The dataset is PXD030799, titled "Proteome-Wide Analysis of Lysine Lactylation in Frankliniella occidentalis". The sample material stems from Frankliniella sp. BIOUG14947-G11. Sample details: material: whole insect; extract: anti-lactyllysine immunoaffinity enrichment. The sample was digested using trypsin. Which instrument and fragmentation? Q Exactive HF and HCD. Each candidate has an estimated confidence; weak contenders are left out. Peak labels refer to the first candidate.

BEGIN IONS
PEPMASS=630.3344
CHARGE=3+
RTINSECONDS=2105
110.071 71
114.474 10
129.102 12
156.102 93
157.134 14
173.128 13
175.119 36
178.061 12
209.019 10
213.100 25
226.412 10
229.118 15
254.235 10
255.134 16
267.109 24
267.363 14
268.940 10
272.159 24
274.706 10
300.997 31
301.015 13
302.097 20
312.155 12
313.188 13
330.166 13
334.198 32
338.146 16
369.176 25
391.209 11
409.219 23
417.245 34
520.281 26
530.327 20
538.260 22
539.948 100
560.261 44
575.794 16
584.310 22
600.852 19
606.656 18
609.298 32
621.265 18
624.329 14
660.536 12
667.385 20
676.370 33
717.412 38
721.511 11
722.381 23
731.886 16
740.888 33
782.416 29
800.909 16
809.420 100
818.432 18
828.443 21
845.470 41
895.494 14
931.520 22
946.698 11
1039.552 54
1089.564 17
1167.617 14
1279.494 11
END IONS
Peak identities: 175.119: y1 +R, 417.245: y3 +IE, 530.327: y4 +I, 667.385: y5 +H, 334.198: y5(2+), 782.416: y6 +D, 895.494: y7 +I, 1039.552: y9 +GS, 520.281: y9(2+), 1167.617: y10 +Q, 584.310: y10(2+), 676.370: y12(2+) +AI, 740.888: y13(2+) +E, 809.420: y14(2+) +H, 539.948: y14(3+), 606.656: y15(3+) +K[Lactyl], 272.159: b2 +AK[Lactyl], 409.219: b3 +H, 538.260: b4 +E, 609.298: b5 +A, 722.381: b6 +I, 575.794: y10-NH3(2+), 731.886: y13-H2O(2+), 800.909: y14-NH3(2+), 255.134: b2-NH3, 391.209: b3-H2O, 1089.564: b10-H2O, 624.329: parent-H2O(3+), 229.118: ID internal, 267.109: HE internal, 313.188: AIQ internal, 338.146: HEA internal, 110.071: immonium H
Rank 1: AK[Lactyl]HEAIQGSIDHIIER
Certainty: very likely
Molecular formula: C81H133N25O27 | Precursor error: +0.6 ppm | Share of listed intensity explained: 60% | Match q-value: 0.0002 | Precursor neutral mass: 1887.981 Da